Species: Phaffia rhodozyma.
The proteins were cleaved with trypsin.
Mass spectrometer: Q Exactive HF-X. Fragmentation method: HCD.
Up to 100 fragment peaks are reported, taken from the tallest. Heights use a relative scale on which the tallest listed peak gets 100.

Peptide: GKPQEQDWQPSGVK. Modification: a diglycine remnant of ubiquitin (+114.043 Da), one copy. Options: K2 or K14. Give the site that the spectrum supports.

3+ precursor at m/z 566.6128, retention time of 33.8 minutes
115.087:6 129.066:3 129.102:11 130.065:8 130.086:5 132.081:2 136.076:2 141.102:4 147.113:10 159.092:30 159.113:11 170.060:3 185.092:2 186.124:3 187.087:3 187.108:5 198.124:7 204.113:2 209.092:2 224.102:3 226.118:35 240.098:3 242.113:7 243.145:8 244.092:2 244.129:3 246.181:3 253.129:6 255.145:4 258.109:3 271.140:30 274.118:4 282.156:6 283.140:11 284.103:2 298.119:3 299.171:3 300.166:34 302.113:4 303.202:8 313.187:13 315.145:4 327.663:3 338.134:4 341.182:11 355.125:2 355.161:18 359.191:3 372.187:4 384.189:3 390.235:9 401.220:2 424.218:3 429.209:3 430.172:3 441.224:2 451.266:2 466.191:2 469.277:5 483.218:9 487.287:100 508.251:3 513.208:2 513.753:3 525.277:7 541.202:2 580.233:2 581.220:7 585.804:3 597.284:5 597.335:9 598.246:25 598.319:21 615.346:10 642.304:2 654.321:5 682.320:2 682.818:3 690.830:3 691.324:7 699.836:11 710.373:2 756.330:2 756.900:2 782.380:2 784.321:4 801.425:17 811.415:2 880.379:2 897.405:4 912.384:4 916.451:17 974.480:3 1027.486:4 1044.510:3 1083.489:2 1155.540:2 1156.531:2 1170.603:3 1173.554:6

The modification is on K2: GK[GG]PQEQDWQPSGVK. Compatible with b(2) at 300.166, y(5) at 487.287 and y(7) at 801.425: K2. Not compatible: K14.

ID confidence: firm, 99%
Marked peaks: 129.102 y(1)-18, 130.086 y(1)-17, 147.113 y(1), 159.092 W immonium, 185.092 internal-PS, 187.108 y(4)-17^2, 198.124 internal-PQ-28, 224.102 internal-PSG-18, 226.118 internal-PQ, 240.098 internal-QE-18, 242.113 internal-PSG, 244.092 internal-QD, 244.129 internal-SGV, 246.181 y(2), 258.109 internal-QE, 274.118 internal-DW-28, 282.156 b(2)-18, 283.140 b(2)-17, 299.171 y(6)-18^2, 300.166 b(2), 302.113 internal-DW, 303.202 y(3), 315.145 internal-WQ, 327.663 b(5)^2, 341.182 internal-PSGV, 355.161 internal-PQE, 390.235 y(4), 401.220 y(7)^2, 430.172 internal-QDW, 469.277 y(5)-18, 483.218 internal-PQEQ, 487.287 y(5), 508.251 b(4)-17, 513.753 y(9)-18^2, 525.277 b(4), 597.335 y(6)-18, 598.246 internal-PQEQD, 598.319 y(6)-17, 615.346 y(6), 642.304 y(11)-18^2, 654.321 b(5), 690.830 y(12)-18^2, 691.324 y(12)-17^2, 699.836 y(12)^2, 782.380 b(6), 784.321 internal-PQEQDW, 801.425 y(7), 880.379 b(7)-17, 897.405 b(7), 916.451 y(8), 1027.486 y(9)-17, 1044.510 y(9), 1083.489 b(8), 1155.540 y(10)-18, 1156.531 y(10)-17, 1173.554 y(10)